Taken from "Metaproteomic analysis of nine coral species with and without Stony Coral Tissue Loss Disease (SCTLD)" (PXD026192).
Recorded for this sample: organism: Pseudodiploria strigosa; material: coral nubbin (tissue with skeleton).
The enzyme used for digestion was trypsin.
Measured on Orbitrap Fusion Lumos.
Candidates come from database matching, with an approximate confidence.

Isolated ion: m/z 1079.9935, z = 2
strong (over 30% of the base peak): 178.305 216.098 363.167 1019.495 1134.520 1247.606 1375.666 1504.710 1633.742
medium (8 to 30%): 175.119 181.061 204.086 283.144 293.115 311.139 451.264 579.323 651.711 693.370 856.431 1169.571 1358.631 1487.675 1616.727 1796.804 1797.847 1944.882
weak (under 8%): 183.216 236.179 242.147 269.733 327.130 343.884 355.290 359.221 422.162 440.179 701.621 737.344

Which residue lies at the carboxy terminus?
R, arginine.

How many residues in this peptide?
16 residues in total.

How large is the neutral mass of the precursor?
Mass (neutral) 2157.972 Da, computed as (m/z − 1.00728) × 2.

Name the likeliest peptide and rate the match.
1. SQFYEEQIDYYNQYIR (very strong, 99%)

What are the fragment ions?
175.119: y1, 216.098: b2, 283.144: int(FY-28), 293.115: int(YE), 311.139: int(FY), 363.167: b3, 440.179: int(FYE), 451.264: y3, 579.323: y4, 693.370: y5, 856.431: y6, 1019.495: y7, 1134.520: y8, 1247.606: y9, 1358.631: y10-17, 1375.666: y10, 1487.675: y11-17, 1504.710: y11, 1616.727: y12-17, 1633.742: y12, 1796.804: y13

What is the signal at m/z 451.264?
For m/z 451.264, the assignment is y3: the last 3 residues (YIR), charge 1+.

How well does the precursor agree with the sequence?
The theoretical m/z is 1079.9895, which gives an error of +3.7 ppm.

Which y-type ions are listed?
y1, y3, y4, y5, y6, y7, y8, y9, y10, y11, y12 and y13.